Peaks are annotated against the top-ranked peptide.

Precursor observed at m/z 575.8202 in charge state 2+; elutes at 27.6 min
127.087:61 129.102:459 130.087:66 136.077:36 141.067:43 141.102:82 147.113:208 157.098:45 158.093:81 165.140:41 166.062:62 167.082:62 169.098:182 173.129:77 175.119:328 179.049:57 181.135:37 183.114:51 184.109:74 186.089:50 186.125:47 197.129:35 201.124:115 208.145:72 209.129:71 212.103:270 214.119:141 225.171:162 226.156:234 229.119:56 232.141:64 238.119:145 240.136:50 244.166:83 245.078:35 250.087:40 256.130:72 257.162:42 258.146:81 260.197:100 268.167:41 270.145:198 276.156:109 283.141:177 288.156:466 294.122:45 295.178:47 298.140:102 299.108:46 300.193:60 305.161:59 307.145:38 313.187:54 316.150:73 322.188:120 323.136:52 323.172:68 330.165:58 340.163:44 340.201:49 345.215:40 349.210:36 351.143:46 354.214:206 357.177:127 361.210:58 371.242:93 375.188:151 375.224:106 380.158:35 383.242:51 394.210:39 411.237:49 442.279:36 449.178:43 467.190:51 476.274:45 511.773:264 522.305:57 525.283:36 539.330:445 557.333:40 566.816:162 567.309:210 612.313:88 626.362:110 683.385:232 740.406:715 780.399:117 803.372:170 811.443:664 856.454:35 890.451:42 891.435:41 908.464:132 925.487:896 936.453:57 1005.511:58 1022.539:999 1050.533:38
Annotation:
  175.119 y1 +R
  371.242 y3 +PV
  442.279 y4 +A
  539.330 y5 +P
  626.362 y6 +S
  683.385 y7 +G
  740.406 y8 +G
  811.443 y9 +A
  925.487 y10 +N
  1022.539 y11 +P
  511.773 y11²⁺
  226.156 b2 +KP
  340.201 b3 +N
  411.237 b4 +A
  525.283 b6 +GG
  612.313 b7 +S
  780.399 b9 +PA
  158.093 y1-NH3
  257.162 y2-NH3
  354.214 y3-NH3
  522.305 y5-NH3
  908.464 y10-NH3
  1005.511 y11-NH3
  208.145 b2-H2O
  209.129 b2-NH3
  322.188 b3-H2O
  323.172 b3-NH3
  394.210 b4-NH3
  383.242 a4
  566.816 precursor-H2O²⁺
  567.309 precursor-NH3²⁺
  141.102 int. PA-CO
  169.098 int. PA
  184.109 int. PN-CO
  186.089 int. NA
  197.129 int. PV
  212.103 int. PN
  238.119 int. SPA-H2O
  256.130 int. SPA
  268.167 int. APV
  283.141 int. PNA
  340.163 int. PNAG
Rank 1: KPNAGGSPAPVR
Confidence in the match: 0.99
Elemental formula: C49H83N17O15; Calculated mass: 1149.6255 Da; Share of listed intensity explained: 62%; Protein: MAP7 domain-containing protein 1 (MAP7D1, Q3KQU3); Location: 393-404; Precursor neutral mass: 1149.626 Da; Order not fixed by the main ion series: P10-V11

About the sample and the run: organism=Homo sapiens. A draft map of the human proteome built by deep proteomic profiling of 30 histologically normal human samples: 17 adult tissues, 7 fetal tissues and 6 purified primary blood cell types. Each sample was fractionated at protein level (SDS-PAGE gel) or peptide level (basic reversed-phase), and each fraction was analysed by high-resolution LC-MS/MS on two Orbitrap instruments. Conditions of this sample: clinical group: histologically normal; time: fetal; material: brain; extract: basic reversed-phase peptide fractionation; method: basic reversed-phase fractionation, LTQ Orbitrap Elite; fraction: 07. Proteins were cut into peptides with trypsin. Fragmented using HCD.